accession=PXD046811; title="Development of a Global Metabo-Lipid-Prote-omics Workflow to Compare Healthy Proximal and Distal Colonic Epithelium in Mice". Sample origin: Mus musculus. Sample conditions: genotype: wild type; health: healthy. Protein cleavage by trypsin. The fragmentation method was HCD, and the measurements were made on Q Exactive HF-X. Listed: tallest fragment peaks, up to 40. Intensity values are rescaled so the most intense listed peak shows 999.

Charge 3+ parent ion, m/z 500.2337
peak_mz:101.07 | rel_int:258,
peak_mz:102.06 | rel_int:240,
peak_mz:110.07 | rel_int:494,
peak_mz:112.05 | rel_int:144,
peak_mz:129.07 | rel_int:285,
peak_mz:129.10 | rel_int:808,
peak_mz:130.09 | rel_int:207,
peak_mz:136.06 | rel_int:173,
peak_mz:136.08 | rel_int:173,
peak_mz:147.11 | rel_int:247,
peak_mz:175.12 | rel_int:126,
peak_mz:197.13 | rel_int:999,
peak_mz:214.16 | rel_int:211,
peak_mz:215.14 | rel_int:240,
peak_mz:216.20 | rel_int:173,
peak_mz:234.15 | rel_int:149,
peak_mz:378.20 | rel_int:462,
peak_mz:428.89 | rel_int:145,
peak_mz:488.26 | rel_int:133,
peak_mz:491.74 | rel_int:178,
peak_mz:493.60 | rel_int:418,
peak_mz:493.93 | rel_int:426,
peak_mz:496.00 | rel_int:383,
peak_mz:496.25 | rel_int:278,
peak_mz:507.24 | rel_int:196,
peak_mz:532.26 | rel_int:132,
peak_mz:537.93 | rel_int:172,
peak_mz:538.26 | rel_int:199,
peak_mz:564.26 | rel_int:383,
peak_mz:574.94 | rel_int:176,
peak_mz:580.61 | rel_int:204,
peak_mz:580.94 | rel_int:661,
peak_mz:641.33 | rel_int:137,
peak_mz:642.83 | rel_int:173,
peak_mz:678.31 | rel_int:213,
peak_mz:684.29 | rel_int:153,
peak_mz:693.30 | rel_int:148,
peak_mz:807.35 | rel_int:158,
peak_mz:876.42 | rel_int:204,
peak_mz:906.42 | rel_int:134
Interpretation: LEENHYNTYTSK
Reliability: 0.99
Modifications: none
Elemental formula: C65H95N17O24
Calculated monoisotopic mass: 1497.6736 Da
Bonds covered: 6 of 11
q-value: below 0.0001
Peak annotations: [(147.11, "y1"), (234.15, "y2"), (876.42, "y7"), (507.24, "y8^2+"), (564.26, "y9^2+"), (693.30, "y11^2+"), (129.10, "y1-18"), (130.09, "y1-17"), (684.29, "y11-18^2+"), (215.14, "a2"), (102.06, "imm E"), (110.07, "imm H"), (136.08, "imm Y")]
Probably co-isolated: QIQESEHIKVENGESGSK, 4+, precursor 500.50. Ions: y4 378.20, y7 678.31, y8 807.35, y9 906.42